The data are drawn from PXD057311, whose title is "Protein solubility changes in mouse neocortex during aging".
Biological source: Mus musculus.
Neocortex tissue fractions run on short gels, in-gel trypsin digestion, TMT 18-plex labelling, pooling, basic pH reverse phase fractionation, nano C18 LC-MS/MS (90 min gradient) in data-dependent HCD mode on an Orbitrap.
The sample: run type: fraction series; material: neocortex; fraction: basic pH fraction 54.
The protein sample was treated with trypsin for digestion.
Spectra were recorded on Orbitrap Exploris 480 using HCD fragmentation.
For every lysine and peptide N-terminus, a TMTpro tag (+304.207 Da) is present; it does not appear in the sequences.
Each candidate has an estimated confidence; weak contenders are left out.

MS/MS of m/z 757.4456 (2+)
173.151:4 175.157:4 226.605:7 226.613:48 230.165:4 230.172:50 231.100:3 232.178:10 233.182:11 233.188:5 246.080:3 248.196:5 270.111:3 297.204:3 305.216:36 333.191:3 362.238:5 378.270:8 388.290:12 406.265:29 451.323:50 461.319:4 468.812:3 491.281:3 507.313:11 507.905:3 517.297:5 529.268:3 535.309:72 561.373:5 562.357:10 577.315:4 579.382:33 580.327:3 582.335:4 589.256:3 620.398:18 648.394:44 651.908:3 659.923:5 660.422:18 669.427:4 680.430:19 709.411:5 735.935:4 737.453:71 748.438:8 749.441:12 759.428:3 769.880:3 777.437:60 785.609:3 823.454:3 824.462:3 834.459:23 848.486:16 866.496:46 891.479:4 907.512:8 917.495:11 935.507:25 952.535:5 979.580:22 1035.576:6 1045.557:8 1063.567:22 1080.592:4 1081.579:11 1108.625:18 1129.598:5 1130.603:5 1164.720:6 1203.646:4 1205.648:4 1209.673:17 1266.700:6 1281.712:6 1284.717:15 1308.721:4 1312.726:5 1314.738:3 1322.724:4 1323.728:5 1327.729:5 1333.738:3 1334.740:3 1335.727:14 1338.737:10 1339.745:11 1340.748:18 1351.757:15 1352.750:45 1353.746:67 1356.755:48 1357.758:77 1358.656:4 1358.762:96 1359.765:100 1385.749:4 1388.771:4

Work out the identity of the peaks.
451.323 -> y1+; 579.382 -> y2+; 680.430 -> y3+; 737.453 -> y4+; 866.496 -> y5+; 979.580 -> y6+; 1108.625 -> y7+; 406.265 -> b1+; 535.309 -> b2+; 648.394 -> b3+; 777.437 -> b4+; 834.459 -> b5+; 935.507 -> b6+; 1063.567 -> b7+; 561.373 -> y2-H2O+; 562.357 -> y2-NH3+; 848.486 -> y5-H2O+; 517.297 -> b2-H2O+; 759.428 -> b4-H2O+; 917.495 -> b6-H2O+; 1045.557 -> b7-H2O+; 378.270 -> a1+; 507.313 -> a2+; 620.398 -> a3+; 749.441 -> a4+; 907.512 -> a6+; 1035.576 -> a7+; 748.438 -> p-H2O++; 305.216 -> tag ion

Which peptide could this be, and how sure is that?
TEIEGTQK, 0.99